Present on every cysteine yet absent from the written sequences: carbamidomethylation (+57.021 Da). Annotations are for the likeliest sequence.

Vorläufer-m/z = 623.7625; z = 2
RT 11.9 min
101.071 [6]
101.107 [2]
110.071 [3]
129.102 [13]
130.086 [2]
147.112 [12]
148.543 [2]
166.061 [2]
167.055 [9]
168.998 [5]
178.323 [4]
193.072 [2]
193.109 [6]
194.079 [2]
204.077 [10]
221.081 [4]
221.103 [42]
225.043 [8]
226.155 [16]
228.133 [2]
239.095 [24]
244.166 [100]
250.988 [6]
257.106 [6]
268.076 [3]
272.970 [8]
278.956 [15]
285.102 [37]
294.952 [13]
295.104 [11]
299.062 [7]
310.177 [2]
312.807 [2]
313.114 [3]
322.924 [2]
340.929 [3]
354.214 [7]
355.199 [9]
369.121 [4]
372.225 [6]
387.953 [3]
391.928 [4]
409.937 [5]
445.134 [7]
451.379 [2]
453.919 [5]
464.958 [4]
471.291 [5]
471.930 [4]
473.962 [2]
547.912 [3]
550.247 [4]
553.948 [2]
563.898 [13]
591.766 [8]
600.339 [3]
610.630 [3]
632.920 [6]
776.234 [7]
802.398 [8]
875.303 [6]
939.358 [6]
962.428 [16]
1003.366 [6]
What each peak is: y1 (147.112) | y2 (244.166) | y3 (372.225) | y4 (471.291) | y5 (600.339) | y7 (802.398) | y8 (962.428) | y9 2+ (550.247) | b2 (285.102) | b3 (445.134) | b6 (776.234) | b7 (875.303) | b8 (1003.366) | y1-H2O (129.102) | y1-NH3 (130.086) | y2-H2O (226.155) | y3-H2O (354.214) | y3-NH3 (355.199) | b2-CH4SO (221.103) | b8-CH4SO (939.358) | a2 (257.106) | parent-CH4SO 2+ (591.766) | internal VQ (228.133) | imm Q (101.071) | imm K (101.107) | imm H (110.071)
Candidate sequences:
1) M[Oxidation]HCSDEVQPK, probability 99%
Mods: oxidation on M1 | Chemical formula: C49H79N15O19S2 | Explained intensity: 61% | Cleavages seen: 8 of 9 | Order not shown by the fragments: S4-D5

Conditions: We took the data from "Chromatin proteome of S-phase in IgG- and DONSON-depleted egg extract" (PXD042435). The sample comes from Xenopus laevis. Sample details: material: egg extract replicating chromatin; fraction: band 06. Digestion enzyme: trypsin. Instrument of acquisition: Orbitrap Fusion Lumos.